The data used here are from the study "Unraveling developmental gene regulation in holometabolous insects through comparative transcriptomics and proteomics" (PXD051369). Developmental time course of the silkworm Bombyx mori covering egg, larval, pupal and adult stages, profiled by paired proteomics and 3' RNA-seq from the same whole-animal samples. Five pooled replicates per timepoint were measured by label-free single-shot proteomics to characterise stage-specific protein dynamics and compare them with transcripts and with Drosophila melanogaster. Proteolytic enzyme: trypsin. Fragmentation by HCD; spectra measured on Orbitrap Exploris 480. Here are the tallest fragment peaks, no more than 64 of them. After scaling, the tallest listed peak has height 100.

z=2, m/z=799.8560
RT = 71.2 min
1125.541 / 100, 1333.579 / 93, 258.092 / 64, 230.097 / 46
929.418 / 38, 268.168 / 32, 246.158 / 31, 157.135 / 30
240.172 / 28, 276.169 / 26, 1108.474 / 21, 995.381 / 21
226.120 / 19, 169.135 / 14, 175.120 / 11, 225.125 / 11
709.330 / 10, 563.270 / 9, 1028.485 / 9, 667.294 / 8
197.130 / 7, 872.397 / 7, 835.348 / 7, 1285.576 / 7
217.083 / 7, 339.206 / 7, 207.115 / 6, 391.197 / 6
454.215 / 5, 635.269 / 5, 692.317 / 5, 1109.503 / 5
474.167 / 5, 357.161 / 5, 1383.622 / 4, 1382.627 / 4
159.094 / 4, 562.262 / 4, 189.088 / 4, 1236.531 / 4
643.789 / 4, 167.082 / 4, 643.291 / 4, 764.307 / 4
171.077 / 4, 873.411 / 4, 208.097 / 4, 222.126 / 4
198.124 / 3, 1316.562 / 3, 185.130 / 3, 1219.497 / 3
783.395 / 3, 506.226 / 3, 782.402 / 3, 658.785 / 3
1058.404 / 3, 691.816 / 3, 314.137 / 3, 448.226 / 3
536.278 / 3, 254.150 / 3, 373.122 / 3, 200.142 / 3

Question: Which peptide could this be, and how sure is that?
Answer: TDPC(+57.02)PVGYFNSDAR
Reliability: 99%

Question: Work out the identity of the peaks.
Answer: 175.120 [y1]; 246.158 [y2]; 562.262 [y5]; 709.330 [y6]; 872.397 [y7]; 929.418 [y8]; 1028.485 [y9]; 1125.541 [y10]; 563.270 [y10++]; 1285.576 [y11]; 643.291 [y11++]; 1382.627 [y12]; 691.816 [y12++]; 217.083 [b2]; 314.137 [b3]; 474.167 [b4]; 189.088 [a2]; 254.150 [internal-PVG]; 357.161 [internal-C(+57.02)PV]; 373.122 [internal-DPC(+57.02)]; 454.215 [internal-PC(+57.02)PV]; 643.789 [y11++ iso1]; 692.317 [y12++ iso1]; 1383.622 [y12 iso1]

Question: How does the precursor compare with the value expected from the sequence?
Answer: Referenced to the computed m/z of 799.8488, the error is +9.0 ppm.

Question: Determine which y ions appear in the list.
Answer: y1, y2, y5, y6, y7, y8, y9, y10, y11 and y12.

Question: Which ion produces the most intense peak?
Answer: m/z: 1125.541 | Ion: y10 | Description: the last 10 residues (PVGYFNSDAR), charge 1+

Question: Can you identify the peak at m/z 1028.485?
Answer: The peak at m/z 1028.485 comes from y9, that is, the last 9 residues (VGYFNSDAR), charge 1+.